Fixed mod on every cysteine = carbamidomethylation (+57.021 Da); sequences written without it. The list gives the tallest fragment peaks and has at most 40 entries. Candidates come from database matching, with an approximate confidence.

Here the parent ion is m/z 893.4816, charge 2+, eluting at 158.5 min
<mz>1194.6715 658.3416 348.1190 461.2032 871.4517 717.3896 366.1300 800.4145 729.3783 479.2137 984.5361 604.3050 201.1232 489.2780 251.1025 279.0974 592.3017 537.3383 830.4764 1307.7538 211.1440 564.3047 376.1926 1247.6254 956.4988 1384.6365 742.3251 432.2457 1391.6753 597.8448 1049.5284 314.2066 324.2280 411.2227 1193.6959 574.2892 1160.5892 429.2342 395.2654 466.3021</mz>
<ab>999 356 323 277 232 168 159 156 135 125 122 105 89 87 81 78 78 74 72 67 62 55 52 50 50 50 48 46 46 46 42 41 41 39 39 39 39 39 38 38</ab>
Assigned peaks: 1194.6715 = y12, 658.3416 = y6, 348.1190 = b3-H2O, 461.2032 = b4-H2O, 871.4517 = y9, 366.1300 = b3, 800.4145 = y8, 729.3783 = y7, 479.2137 = b4, 984.5361 = y10, 201.1232 = int. SL, 251.1025 = a2, 279.0974 = b2, 592.3017 = b5, 537.3383 = int. PLLAAA, 1307.7538 = y13, 211.1440 = int. LP, 564.3047 = a5, 432.2457 = y4, 597.8448 = y12^2, 314.2066 = int. SLL, 324.2280 = int. LLP, 574.2892 = b5-H2O, 395.2654 = int. PLLA, 466.3021 = int. PLLAA
Top candidate: DYSLLPLLAAAPQ[+0.9840]VGEK
Confidence: 0.99
Not ruled out: nothing close
Monoisotopic mass: 1784.9560 Da; Error: -4.1 ppm; Intensity explained: 80%; Backbone bonds with an ion: 10 of 16; Species: Homo sapiens; Measured neutral mass: 1784.949 Da

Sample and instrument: Sample from Homo sapiens. Experimental condition: run type: fraction series; material: cell lysate tryptic digest; method: 2D SCX-RP UHPLC-MS/MS, long gradients; fraction: SCX 10 mM salt step. Proteins were subjected to digestion with trypsin. Fragmentation: HCD.